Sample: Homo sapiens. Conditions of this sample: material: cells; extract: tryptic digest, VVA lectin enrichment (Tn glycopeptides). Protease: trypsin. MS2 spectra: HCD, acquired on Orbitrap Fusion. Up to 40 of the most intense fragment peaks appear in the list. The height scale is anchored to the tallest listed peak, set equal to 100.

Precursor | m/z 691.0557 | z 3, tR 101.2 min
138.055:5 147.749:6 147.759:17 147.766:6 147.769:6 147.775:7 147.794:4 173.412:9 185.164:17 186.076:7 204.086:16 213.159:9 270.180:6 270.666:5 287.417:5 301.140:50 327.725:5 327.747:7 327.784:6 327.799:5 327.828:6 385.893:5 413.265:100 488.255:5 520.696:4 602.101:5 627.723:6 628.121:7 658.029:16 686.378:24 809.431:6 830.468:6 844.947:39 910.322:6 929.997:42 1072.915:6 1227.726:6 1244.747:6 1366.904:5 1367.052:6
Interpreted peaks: {"y7": 830.47, "y12 2+": 686.38, "y14 2+ +M(+15.99)V": 809.43, "y15 2+ +A": 844.95, "y17 2+ +GL": 930.00, "y18 3+ +L": 658.03, "b2 +VL": 213.16, "b3 +G": 270.18, "a2": 185.16}
ID: VLGLAM(+15.99)VPGHHIVSIEVQR
Confidence: 0.85
Competing matches: nothing close
Mods: oxidation on M6
Molecular formula: C92H155N27O25S
Error: +2.1 ppm
Matched intensity: 33%
Bond coverage: 7 of 18
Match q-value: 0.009
From protein: N-alpha-acetyltransferase 38, NatC auxiliary subunit (NAA38, Q9BRA0)
Residues: 98-116
Species: Homo sapiens
Residues whose order the peaks leave open: M6-V7, P8-I12, V13-R19